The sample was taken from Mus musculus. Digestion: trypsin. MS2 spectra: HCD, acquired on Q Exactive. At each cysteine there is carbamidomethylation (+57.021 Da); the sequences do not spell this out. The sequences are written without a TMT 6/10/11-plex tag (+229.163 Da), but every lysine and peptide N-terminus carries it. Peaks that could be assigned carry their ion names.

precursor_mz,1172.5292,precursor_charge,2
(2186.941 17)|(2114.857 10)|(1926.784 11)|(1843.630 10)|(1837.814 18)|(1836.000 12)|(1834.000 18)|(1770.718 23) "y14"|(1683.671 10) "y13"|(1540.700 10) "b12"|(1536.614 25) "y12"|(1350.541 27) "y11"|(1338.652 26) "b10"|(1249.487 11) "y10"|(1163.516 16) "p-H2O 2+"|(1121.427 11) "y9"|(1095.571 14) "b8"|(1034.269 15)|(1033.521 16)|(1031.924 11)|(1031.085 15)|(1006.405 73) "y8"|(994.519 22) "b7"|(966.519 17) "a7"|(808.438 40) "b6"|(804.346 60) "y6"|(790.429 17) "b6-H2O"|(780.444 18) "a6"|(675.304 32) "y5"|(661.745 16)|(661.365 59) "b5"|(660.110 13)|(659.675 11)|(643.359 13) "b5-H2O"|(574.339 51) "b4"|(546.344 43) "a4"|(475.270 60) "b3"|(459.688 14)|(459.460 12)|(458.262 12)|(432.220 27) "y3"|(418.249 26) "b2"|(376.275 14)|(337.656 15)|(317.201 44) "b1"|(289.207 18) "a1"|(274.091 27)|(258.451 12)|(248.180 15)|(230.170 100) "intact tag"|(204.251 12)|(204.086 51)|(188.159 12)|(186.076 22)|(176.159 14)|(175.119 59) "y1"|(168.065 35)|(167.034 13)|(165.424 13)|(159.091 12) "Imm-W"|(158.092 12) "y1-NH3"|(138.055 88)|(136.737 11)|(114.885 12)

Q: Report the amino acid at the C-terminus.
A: R (arginine).

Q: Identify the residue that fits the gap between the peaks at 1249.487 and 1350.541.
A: The step is 101.054; threonine (T) has residue mass 101.048 and matches it.

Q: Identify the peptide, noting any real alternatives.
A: STGVSFWTQDSDENEQER (confident)

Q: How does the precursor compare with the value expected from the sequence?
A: Calc. m/z 1172.5300, error -0.7 ppm.

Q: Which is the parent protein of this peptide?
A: Protein phosphatase 1 regulatory subunit 12A (Ppp1r12a, Q9DBR7), residues 851 to 868.

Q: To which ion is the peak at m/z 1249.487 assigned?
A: m/z 1249.487 is labelled y10, which refers to the last 10 residues (QDSDENEQER), charge 1+.